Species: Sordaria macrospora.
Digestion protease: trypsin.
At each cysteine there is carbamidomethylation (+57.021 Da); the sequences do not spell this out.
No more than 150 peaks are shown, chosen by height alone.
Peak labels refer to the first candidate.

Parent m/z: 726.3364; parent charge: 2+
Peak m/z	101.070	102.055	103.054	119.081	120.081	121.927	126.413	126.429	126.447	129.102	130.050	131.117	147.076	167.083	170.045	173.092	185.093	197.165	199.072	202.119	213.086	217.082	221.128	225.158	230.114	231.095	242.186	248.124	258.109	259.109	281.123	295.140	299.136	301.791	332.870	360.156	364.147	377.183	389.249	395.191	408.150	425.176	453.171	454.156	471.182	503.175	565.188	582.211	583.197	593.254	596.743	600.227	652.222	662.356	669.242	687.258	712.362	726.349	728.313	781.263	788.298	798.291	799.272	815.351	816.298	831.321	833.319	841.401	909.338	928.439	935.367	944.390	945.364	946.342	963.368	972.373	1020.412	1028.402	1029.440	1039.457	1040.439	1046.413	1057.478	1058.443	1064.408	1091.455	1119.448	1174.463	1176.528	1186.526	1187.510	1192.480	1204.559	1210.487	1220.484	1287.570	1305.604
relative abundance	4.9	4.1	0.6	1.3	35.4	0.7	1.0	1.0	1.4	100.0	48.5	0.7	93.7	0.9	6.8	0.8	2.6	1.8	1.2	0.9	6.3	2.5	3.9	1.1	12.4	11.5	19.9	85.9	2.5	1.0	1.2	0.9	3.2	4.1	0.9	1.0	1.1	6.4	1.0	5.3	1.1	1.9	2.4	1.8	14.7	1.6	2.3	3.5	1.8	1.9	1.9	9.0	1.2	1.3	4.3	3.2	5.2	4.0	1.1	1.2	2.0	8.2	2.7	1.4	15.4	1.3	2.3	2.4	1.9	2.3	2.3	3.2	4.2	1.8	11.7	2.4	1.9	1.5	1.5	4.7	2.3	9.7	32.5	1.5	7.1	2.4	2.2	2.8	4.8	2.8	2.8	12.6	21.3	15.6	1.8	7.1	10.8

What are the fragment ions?
147.076 (y1); 248.124 (y2); 395.191 (y3); 1210.487 (y11); 242.186 (b2); 712.362 (b7); 841.401 (b8); 928.439 (b9); 1057.478 (b10); 1204.559 (b11); 1305.604 (b12); 130.050 (y1-NH3); 230.114 (y2-H2O); 231.095 (y2-NH3); 377.183 (y3-H2O); 593.254 (y5-H2O); 1192.480 (y11-H2O); 225.158 (b2-NH3); 1186.526 (b11-H2O); 1187.510 (b11-NH3); 167.083 (internal-PS-H2O); 185.093 (internal-PS); 199.072 (internal-ES-H2O); 217.082 (internal-ES); 281.123 (internal-PSN-H2O); 299.136 (internal-PSN); 471.182 (internal-PSNGD); 600.227 (internal-PSNGDE); 101.070 (Q immonium); 102.055 (E immonium); 120.081 (F immonium)

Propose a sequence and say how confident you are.
LKPSNGDESEFTQ
Confidence: 0.99

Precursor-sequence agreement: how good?
The m/z calculates to 726.3361, so the error is +0.4 ppm.